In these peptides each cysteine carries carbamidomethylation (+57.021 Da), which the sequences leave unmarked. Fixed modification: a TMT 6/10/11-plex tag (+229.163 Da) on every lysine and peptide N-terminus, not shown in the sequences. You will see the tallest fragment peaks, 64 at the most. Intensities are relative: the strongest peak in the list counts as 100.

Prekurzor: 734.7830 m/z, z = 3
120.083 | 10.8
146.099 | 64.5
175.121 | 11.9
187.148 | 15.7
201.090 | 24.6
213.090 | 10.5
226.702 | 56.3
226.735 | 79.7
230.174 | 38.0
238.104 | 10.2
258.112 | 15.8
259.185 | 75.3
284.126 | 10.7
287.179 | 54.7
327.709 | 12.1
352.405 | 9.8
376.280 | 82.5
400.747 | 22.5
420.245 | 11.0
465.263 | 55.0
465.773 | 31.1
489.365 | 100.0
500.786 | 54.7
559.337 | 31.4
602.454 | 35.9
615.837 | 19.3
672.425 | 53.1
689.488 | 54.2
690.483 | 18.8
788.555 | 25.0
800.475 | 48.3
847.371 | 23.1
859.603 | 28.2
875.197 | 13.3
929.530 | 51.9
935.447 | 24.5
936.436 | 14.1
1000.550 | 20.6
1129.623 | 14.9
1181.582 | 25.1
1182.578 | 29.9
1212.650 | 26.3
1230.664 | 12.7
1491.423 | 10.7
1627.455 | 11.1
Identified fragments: y1 (376.28), y2 (489.37), y3 (602.45), y4 (689.49), y5 (788.56), y6 (859.60), b3 (559.34), b4 (672.43), b5 (800.48), b6 (929.53), b8 (1129.62), b9 (1230.66), b9-H2O (1212.65), internal-EA (201.09), internal-QE (258.11), intact tag (230.17), y4 13C (690.48)
Best hit: DITLQEAETIAVSILK, about even; DLTLQEAETIAVSILK, about even
The I/L forms fit the peaks equally well.

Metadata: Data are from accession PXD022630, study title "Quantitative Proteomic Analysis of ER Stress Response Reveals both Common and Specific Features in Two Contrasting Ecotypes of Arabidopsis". The sample was sourced from Arabidopsis thaliana. Sample details: material: whole seedlings. Protease used: trypsin. Instrument = Q Exactive; fragmentation = HCD.